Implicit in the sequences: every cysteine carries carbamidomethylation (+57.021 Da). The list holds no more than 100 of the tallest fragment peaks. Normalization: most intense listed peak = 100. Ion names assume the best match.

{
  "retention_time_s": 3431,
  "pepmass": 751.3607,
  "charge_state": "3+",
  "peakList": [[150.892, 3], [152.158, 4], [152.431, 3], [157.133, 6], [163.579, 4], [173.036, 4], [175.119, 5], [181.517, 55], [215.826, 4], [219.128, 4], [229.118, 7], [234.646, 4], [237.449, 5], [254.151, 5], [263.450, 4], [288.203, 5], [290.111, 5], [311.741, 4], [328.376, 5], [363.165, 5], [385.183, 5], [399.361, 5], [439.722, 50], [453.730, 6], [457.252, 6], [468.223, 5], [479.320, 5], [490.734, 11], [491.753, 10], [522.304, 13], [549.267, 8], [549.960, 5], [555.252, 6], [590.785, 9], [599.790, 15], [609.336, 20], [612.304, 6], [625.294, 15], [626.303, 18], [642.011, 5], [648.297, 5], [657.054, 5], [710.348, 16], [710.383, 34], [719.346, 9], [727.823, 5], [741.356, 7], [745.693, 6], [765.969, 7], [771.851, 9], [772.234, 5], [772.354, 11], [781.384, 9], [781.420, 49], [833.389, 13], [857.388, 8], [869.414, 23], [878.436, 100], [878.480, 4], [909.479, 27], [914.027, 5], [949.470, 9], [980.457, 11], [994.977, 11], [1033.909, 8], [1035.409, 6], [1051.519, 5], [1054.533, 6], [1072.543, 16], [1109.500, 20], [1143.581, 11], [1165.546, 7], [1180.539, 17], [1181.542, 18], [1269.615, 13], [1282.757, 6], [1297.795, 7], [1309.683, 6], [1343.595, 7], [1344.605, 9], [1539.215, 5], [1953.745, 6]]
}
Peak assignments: 175.119 y1 +R, 288.203 y2 +L, 522.304 y4 +FS, 609.336 y5 +S, 710.383 y6 +T, 781.420 y7 +A, 909.479 y8 +Q, 1072.543 y9 +Y, 1143.581 y10 +A, 710.348 y12^2 +FE, 457.252 b4, 719.346 b6 +FD, 833.389 b7 +N, 980.457 b8 +F, 490.734 b8^2, 1109.500 b9 +E, 555.252 b9^2, 1180.539 b10 +A, 1343.595 b11 +Y, 771.851 b13^2 +QA, 1054.533 y9-H2O, 727.823 b12-NH3^2, 745.693 prec-NH3^3, 363.165 int. AYQ, 772.354 b13^2+i, 1181.542 b10+i, 1344.605 b11+i
Top candidate: SRVNFDNFEAYQATSFSLR
Confidence: 99%
Molecular formula: C100H146N28O32; Monoisotopic mass: 2251.0658 Da; Mass error: -2.5 ppm; Backbone bonds with an ion: 13 of 18; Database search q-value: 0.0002; Measured neutral mass: 2251.060 Da

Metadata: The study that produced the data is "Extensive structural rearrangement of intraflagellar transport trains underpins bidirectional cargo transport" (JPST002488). The material is from Chlamydomonas reinhardtii. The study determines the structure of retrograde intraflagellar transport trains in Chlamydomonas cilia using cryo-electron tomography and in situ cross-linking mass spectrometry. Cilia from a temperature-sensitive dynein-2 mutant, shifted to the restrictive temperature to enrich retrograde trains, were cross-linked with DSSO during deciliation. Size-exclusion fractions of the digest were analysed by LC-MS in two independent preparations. Sample details: strain: CC-4422 (dhc1b-3, mt+); genotype: dhc1b-3 temperature-sensitive dynein-2 heavy chain mutant; material: cilia; treatment: 34 °C for 10 hours, in situ DSSO cross-linking; medium: Tris-acetate-phosphate (TAP); extract: DSSO cross-linked peptides, size exclusion chromatography fraction; fraction: SEC C4. Proteins were cut into peptides with trypsin. What were the spectra measured on? Orbitrap Eclipse.